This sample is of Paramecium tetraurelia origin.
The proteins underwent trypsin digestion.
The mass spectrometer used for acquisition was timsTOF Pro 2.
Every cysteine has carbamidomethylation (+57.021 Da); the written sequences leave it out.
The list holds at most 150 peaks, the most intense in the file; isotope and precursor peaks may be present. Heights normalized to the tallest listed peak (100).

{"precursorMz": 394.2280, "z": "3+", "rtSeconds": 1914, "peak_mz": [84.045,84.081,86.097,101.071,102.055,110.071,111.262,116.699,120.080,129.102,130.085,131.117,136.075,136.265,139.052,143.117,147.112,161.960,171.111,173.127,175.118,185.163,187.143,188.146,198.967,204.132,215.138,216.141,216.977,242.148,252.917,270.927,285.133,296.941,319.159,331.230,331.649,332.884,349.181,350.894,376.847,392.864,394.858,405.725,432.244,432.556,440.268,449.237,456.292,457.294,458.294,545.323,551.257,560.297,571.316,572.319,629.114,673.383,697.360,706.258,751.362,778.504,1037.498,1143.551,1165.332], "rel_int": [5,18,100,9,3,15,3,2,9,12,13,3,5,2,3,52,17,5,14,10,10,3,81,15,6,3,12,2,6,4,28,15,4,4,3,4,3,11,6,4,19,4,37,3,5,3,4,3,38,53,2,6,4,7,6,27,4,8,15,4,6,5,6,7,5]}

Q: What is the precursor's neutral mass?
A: 1179.662 Da, the result of (m/z minus 1.00728) times 3.

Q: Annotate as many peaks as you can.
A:
* 147.112 = y1 +K
* 331.230 = y3 +AL
* 560.297 = y5 +ND
* 697.360 = y6 +H
* 349.181 = y6++
* 405.725 = y7++ +I
* 449.237 = y8++ +S
* 171.111 = b2 +AV
* 129.102 = y1-H2O
* 130.085 = y1-NH3
* 143.117 = a2
* 84.081 = imm K-NH3
* 86.097 = imm L/I
* 110.071 = imm H

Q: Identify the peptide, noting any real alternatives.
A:
1) AVLSIHNDALK	almost certain